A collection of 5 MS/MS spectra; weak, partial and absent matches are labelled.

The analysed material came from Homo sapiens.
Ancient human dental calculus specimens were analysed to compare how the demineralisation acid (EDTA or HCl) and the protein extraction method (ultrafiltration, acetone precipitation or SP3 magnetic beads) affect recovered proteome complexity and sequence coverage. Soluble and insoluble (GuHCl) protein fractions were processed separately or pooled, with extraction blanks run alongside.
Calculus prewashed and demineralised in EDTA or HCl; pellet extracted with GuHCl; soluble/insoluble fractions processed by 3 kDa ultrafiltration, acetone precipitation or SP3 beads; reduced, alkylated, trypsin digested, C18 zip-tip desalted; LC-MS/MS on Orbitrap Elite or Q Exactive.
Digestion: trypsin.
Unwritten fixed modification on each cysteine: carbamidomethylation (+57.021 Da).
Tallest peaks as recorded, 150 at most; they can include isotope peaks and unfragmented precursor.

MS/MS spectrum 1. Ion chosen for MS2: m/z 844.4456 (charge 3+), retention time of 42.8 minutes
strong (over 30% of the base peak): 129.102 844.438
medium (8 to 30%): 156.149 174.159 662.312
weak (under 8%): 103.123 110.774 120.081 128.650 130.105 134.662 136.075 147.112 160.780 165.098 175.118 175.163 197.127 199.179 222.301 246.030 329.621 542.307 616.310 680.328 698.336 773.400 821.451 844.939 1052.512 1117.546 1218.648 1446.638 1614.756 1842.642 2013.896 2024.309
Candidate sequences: unknown
Neutral mass: 2530.315 Da

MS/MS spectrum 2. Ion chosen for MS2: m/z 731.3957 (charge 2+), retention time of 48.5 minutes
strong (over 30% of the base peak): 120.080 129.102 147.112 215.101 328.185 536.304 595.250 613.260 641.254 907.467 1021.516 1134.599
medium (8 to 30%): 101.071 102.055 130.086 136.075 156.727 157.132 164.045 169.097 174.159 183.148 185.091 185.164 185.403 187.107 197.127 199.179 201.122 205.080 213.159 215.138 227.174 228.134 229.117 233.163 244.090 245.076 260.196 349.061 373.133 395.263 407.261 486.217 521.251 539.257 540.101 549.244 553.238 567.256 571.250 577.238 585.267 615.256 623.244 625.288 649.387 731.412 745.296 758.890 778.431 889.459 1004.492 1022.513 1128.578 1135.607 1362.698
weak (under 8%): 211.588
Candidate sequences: {"VDLLNQ[Deamidated]EIEFLK": 0.98}
PTMs: deamidation on Q6
Calculated monoisotopic mass: 1460.7763 Da
From protein: Keratin, type II cytoskeletal 2 epidermal (KRT2, P35908)
Species: Homo sapiens
Neutral mass: 1460.777 Da
Peaks accounted for:
147.112 → y1 +K
260.196 → y2 +L
407.261 → y3 +F
536.304 → y4 +E
649.387 → y5 +I
778.431 → y6 +E
907.467 → y7 +Q[Deamidated]
1021.516 → y8 +N
1134.599 → y9 +L
1362.698 → y11 +DL
215.101 → b2 +VD
328.185 → b3 +L
129.102 → y1-H2O
130.086 → y1-NH3
889.459 → y7-H2O
1004.492 → y8-NH3
187.107 → a2
199.179 → int. LL-CO
201.122 → int. DL-CO
227.174 → int. LL
228.134 → int. LN
229.117 → int. DL
244.090 → int. NQ[Deamidated]
373.133 → int. NQ[Deamidated]E
486.217 → int. LNQ[Deamidated]E
102.055 → Imm-E
120.080 → Imm-F
1022.513 → y8 M+1
1135.607 → y9 M+1

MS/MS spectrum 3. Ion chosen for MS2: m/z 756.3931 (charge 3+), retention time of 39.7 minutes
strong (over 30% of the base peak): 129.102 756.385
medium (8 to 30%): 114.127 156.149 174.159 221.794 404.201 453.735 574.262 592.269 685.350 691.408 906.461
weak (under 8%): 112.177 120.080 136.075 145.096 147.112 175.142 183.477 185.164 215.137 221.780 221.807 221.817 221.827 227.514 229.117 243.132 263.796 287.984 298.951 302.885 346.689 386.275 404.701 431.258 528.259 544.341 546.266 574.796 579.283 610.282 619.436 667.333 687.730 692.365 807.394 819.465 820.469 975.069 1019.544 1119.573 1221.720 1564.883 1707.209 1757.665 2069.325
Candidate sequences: no confident match
Neutral mass: 2266.157 Da

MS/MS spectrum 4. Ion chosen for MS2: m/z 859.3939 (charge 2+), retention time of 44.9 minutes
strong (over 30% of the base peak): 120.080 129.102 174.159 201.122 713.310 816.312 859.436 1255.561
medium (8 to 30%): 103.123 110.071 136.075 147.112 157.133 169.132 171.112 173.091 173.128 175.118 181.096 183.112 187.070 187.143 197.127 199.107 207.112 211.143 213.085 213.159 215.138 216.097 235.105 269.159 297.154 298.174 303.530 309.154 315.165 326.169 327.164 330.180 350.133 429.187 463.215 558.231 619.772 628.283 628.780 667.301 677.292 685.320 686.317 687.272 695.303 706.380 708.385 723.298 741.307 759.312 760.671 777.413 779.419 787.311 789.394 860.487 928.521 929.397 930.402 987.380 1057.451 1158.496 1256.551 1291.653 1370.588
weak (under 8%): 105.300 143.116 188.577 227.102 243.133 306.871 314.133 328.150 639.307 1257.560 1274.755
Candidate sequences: {"LSFN[Deamidated]PTQLEEQ[Deamidated]CHI": 0.99}
PTMs: deamidation on N4 and deamidation on Q11
Calculated monoisotopic mass: 1716.7665 Da
From protein: Beta-lactoglobulin (LGB, P02754)
Species: Bos taurus
Neutral mass: 1716.773 Da
Peaks accounted for:
269.159 → y2 +HI
429.187 → y3 +C
558.231 → y4 +Q[Deamidated]
687.272 → y5 +E
816.312 → y6 +E
929.397 → y7 +L
1057.451 → y8 +Q
1158.496 → y9 +T
1255.561 → y10 +P
628.283 → y10++
1370.588 → y11 +N[Deamidated]
201.122 → b2 +LS
463.215 → b4 +FN[Deamidated]
619.772 → y10-NH3++
183.112 → b2-H2O
330.180 → b3-H2O
173.128 → a2
309.154 → int. PTQ-H2O
314.133 → int. N[Deamidated]PT
327.164 → int. PTQ
350.133 → int. SFN[Deamidated]
110.071 → Imm-H
120.080 → Imm-F
628.780 → y10++ M+1
930.402 → y7 M+1

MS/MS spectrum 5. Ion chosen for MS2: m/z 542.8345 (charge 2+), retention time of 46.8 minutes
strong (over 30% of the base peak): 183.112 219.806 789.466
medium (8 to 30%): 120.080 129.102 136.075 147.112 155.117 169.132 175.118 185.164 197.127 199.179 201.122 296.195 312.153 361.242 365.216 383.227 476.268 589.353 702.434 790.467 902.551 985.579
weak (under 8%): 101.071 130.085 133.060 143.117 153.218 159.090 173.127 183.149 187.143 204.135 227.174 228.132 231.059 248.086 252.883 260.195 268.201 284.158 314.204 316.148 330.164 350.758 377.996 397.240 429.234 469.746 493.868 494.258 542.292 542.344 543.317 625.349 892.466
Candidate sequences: {"[Delta:H(2)C(2)]-GVLSLIDTLK": 0.85, "other": 0.15}
PTMs: an acetaldehyde adduct on the N-terminus
Calculated monoisotopic mass: 1083.6540 Da
From protein: Amyloid beta precursor protein binding family B member 2 (APBB2, Q92870)
Species: Homo sapiens
Neutral mass: 1083.654 Da
Peaks accounted for:
147.112 → y1 +K
260.195 → y2 +L
361.242 → y3 +T
476.268 → y4 +D
589.353 → y5 +I
702.434 → y6 +L
789.466 → y7 +S
902.551 → y8 +L
183.112 → b2 +[Delta:H(2)C(2)]-GV
296.195 → b3 +L
383.227 → b4 +S
129.102 → y1-H2O
130.085 → y1-NH3
365.216 → b4-H2O
155.117 → a2
268.201 → a3
173.127 → int. LS-CO
199.179 → int. LI-CO
201.122 → int. LS
227.174 → int. LI
312.153 → int. IDT-H2O
314.204 → int. LSL
330.164 → int. IDT
429.234 → int. SLID
790.467 → y7 M+1